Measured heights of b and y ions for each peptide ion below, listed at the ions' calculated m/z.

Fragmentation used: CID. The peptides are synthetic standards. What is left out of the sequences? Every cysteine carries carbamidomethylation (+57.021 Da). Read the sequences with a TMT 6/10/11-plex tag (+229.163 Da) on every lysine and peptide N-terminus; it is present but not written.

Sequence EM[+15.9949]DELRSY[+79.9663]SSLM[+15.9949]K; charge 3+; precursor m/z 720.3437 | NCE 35
(318.701 2) y3 2+
(359.213 15) b1
(376.276 38) y1
(506.248 6) b2
(510.255 67) b6 2+
(523.311 19) y2
(527.248 1) y6 2+
(553.771 9) b7 2+
(570.764 2) y7 2+
(621.275 100) b3
(636.395 13) y3
(648.815 41) y8 2+
(675.286 26) b8 2+
(705.357 84) y9 2+
(723.427 6) y4
(750.318 87) b4
(762.318 36) b10 2+
(769.878 67) y10 2+
(810.459 24) y5
(818.860 17) b11 2+
(827.391 8) y11 2+
(863.402 19) b5
(892.378 27) b12 2+
(900.909 28) y12 2+
(1019.503 2) b6
(1053.489 7) y6
(1140.521 26) y7

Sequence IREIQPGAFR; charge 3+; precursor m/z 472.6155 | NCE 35
(175.119 12) y1
(250.181 2) b2 2+
(274.153 12) y5 2+
(314.703 37) b3 2+
(322.187 3) y2
(343.254 1) b1
(371.245 8) b4 2+
(393.224 3) y3
(394.724 1) y7 2+
(435.274 49) b5 2+
(450.246 12) y4
(459.246 10) y8 2+
(483.800 4) b6 2+
(499.355 2) b2
(512.311 20) b7 2+
(537.296 1) y9 2+
(547.299 100) y5
(621.364 41) b9 2+
(628.398 2) b3
(675.357 6) y6
(741.482 4) b4
(788.441 8) y7
(869.541 5) b5
(1094.652 2) b8

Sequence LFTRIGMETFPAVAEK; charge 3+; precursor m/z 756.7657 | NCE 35
(343.254 10) b1
(374.239 5) b4 2+
(376.276 41) y1
(422.260 12) y6 2+
(430.781 1) b5 2+
(459.292 2) b6 2+
(490.323 7) b2
(495.795 4) y7 2+
(505.318 28) y2
(524.812 7) b7 2+
(546.319 2) y8 2+
(576.355 69) y3
(589.334 34) b8 2+
(591.370 5) b3
(610.840 3) y9 2+
(639.858 42) b9 2+
(675.424 36) y4
(676.360 13) y10 2+
(704.871 11) y11 2+
(713.392 95) b10 2+
(746.461 16) y5
(761.413 1) y12 2+
(761.918 13) b11 2+
(797.437 71) b12 2+
(839.463 6) y13 2+
(843.514 100) y6
(846.971 58) b13 2+
(860.556 4) b5
(882.489 32) b14 2+
(889.987 7) y14 2+
(917.577 4) b6
(947.011 39) b15 2+
(963.521 35) y15 2+
(990.582 11) y7
(1048.617 13) b7
(1091.630 15) y8
(1177.660 4) b8
(1220.672 3) y9
(1278.708 7) b9
(1408.734 3) y11
(1425.776 15) b10
(1522.829 1) b11
(1593.866 2) b12
(1692.934 1) b13

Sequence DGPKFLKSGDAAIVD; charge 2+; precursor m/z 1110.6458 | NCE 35
(345.197 4) b1
(737.473 8) b7 2+
(780.990 3) b8 2+
(809.500 3) b9 2+
(856.529 2) b4
(861.514 1) y12 2+
(867.014 71) b10 2+
(902.532 17) b11 2+
(910.040 2) y13 2+
(938.551 100) y14 2+
(994.593 73) b13 2+
(1003.598 3) b5
(1044.127 58) b14 2+
(1116.682 1) b6
(1217.694 2) y10
(1364.762 2) y11
(1473.940 2) b7
(1876.094 6) y14

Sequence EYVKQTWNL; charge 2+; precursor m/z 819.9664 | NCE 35
(359.213 8) b1
(489.805 6) b4 2+
(522.276 8) b2
(553.834 9) b5 2+
(604.358 17) b6 2+
(621.345 8) b3
(661.330 3) y5
(697.398 32) b7 2+
(754.419 100) b8 2+
(978.602 5) b4
(1018.588 10) y6
(1106.661 4) b5
(1117.657 5) y7
(1207.709 3) b6
(1280.720 8) y8